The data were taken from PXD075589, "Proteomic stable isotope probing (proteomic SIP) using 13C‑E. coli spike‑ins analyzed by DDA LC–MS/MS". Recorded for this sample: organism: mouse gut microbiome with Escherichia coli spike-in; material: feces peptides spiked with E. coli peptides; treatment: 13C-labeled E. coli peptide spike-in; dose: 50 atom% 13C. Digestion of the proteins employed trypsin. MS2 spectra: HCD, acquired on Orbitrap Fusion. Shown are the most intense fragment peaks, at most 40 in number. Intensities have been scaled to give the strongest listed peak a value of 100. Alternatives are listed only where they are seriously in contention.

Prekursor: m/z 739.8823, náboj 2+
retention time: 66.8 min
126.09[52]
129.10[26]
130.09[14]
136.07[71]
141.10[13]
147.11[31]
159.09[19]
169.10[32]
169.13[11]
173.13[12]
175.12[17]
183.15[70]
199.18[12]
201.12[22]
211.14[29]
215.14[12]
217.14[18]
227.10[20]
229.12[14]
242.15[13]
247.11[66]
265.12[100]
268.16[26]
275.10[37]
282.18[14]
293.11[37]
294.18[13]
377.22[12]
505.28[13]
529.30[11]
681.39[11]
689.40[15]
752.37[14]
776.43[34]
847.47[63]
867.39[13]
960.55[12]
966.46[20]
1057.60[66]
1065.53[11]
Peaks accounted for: 129.10: y1-H2O, 130.09: y1-NH3, 136.07: imm Y, 147.11: y1, 183.15: PI-CO internal, 211.14: PI internal, 227.10: EP internal, 242.15: LQ internal, 265.12: a2, 275.10: b2-H2O, 282.18: PIA internal, 293.11: b2, 377.22: y3, 505.28: y4, 529.30: y10++, 689.40: y6, 776.43: y7, 847.47: y8, 960.55: y9, 1057.60: y10
Candidate sequences: {"EYEPIASALQMVK": "confident, 99%"}
Mods: none
Error: +0.9 ppm
Share of listed intensity explained: 63%
Bond coverage: 9 of 12
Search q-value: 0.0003